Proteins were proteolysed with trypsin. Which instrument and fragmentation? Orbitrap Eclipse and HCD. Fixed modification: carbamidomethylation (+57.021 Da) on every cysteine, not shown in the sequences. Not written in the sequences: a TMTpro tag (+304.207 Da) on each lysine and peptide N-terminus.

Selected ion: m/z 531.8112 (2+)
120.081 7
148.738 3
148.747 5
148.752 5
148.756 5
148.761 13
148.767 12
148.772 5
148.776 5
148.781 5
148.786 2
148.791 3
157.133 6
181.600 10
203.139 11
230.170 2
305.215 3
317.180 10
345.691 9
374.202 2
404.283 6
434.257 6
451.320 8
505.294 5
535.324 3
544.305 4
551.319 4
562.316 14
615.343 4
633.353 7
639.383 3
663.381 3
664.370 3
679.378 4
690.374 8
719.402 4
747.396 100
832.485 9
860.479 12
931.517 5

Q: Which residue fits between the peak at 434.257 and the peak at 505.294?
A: The interval measures 71.037 and matches alanine (A), residue mass 71.037.

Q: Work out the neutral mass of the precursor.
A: Using (m/z − 1.00728) × 2, the mass is 1061.608 Da.

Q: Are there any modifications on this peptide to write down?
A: No, nothing to report.

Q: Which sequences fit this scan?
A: EAGAGGLAI
ID confidence: 0.99

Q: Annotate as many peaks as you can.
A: y_2 at 203.139, intact tag at 305.215, b_1 at 434.257, b_2 at 505.294, b_3-H2O at 544.305, b_3 at 562.316, b_4-H2O at 615.343, b_4 at 633.353, b_5 at 690.374, a_6 at 719.402, b_6 at 747.396, a_7 at 832.485, b_7 at 860.479, b_8 at 931.517

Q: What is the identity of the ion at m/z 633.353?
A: m/z 633.353 is assigned as b_4, that is, the first 4 residues (EAGA), charge 1+.

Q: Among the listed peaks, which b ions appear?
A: b1, b2, b3, b4, b5, b6, b7 and b8.

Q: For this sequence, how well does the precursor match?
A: The calculated value is m/z 531.8094, and the resulting error is +3.5 ppm.

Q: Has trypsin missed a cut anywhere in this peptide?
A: It has none.